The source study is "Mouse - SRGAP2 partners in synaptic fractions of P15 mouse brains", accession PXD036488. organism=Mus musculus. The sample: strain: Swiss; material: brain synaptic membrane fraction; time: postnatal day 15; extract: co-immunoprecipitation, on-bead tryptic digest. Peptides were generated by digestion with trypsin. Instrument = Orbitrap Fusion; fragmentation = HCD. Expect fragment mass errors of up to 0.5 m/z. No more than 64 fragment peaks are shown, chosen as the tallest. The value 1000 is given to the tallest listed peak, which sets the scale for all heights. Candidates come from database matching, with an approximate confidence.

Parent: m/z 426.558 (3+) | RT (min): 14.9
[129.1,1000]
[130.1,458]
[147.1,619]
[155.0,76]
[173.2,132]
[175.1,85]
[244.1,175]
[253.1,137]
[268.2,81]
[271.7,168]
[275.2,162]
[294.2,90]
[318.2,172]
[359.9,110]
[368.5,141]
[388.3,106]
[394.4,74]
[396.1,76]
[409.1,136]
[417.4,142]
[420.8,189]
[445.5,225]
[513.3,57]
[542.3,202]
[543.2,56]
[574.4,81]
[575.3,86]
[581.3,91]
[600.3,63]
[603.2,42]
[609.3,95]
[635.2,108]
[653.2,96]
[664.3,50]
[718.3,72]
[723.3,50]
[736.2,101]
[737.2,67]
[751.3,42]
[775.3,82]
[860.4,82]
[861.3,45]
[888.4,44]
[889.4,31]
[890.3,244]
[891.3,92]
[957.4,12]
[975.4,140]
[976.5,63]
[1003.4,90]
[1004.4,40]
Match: DHRPETPGIKQ
Reliability: very high
PTMs: none
Molecular formula: C54H88N18O18
Explained intensity: 60%
Bonds covered: 8 of 10
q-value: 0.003
Protein's organism: Mus musculus
Precursor neutral mass: 1276.652 Da
Cleavage: one end was not made by the enzyme
Marked peaks:
| m/z | ion |
|---|---|
| 129.1 | y1-H2O |
| 147.1 | y1 |
| 253.1 | b2 |
| 271.7 | y5++ |
| 275.2 | y2 |
| 318.2 | b5++ |
| 359.9 | b6-H2O++ |
| 368.5 | b6++ |
| 388.3 | y3 |
| 409.1 | b3 |
| 417.4 | b7++ |
| 420.8 | precursor-H2O+++ |
| 513.3 | y9++ |
| 542.3 | y5 |
| 543.2 | y5 iso1 |
| 635.2 | b5 |
| 718.3 | b6-H2O |
| 736.2 | b6 |
| 890.3 | b8 |
| 891.3 | b8 iso1 |
| 1003.4 | b9 |
| 1004.4 | b9 iso1 |